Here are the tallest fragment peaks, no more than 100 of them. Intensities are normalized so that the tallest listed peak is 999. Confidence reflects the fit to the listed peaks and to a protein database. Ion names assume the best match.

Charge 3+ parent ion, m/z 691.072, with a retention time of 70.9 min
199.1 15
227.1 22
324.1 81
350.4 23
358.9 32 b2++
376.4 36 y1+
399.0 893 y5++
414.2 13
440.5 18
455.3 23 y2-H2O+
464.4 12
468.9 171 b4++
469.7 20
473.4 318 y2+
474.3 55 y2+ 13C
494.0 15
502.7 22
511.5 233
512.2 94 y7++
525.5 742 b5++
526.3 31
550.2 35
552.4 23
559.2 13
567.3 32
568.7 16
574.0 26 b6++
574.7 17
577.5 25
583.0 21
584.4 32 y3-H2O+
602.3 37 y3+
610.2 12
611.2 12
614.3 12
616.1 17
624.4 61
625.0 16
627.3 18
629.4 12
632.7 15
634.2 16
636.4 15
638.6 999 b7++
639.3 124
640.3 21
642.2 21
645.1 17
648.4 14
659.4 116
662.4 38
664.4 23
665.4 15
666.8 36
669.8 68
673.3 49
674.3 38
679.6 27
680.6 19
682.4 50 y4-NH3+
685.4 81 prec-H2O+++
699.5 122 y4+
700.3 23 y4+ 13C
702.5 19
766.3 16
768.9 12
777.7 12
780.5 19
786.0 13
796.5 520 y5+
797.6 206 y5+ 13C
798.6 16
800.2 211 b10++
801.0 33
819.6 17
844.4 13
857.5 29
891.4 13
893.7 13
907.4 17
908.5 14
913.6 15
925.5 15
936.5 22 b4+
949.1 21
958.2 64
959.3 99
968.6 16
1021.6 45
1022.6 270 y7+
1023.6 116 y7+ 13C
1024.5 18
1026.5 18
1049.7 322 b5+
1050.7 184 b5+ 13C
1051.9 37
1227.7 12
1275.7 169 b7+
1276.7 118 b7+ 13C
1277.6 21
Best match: [+229.1629]-EK[+229.1629]YGIPEPPEPK[+229.1629]
Conf.: 0.99
Other candidates: -
Mods: a TMT 6/10/11-plex tag on the N-terminus, a TMT 6/10/11-plex tag on K2 and a TMT 6/10/11-plex tag on K12
Molecular formula: C88[13C]12H158N17[15N]3O26
Theoretical neutral mass: 2070.1970 Da
Bonds covered: 9 of 11
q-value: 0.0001
Residues the ladder does not order: E1-K2, Y3-G4

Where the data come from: Source organism: Homo sapiens. Experimental condition: fraction: 5. Digestion was done with trypsin. The instrument in this experiment was Orbitrap Fusion Lumos; ions were fragmented by CID. Fragments were measured at unit resolution, so match them within 0.5 m/z.